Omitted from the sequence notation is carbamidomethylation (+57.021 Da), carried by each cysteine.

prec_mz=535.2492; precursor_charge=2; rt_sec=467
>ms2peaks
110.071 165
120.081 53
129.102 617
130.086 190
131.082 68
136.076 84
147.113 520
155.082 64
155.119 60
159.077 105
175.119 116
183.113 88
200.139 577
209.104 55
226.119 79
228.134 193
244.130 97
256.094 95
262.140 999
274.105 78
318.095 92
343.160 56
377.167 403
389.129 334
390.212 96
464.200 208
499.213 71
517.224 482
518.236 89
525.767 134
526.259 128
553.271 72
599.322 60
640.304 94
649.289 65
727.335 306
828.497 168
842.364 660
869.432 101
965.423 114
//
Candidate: NLDSSYTGGR
Chance of being right: 99%
Modifications: none | Molecular formula: C43H68N14O18 | Share of listed intensity explained: 35% | Precursor neutral mass: 1068.484 Da | Order not shown by the fragments: N1-L2, T7-G9
Fragment ions: 136.076 = imm Y; 175.119 = y(1); 200.139 = a(2); 228.134 = b(2); 343.160 = b(3); 390.212 = y(4); 499.213 = b(5)-H2O; 517.224 = b(5); 553.271 = y(5); 640.304 = y(6); 727.335 = y(7); 842.364 = y(8)

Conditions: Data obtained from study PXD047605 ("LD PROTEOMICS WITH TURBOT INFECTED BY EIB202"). The sample was taken from Scophthalmus maximus. Protease used: trypsin. Spectra from Q Exactive HF, fragmentation method HCD.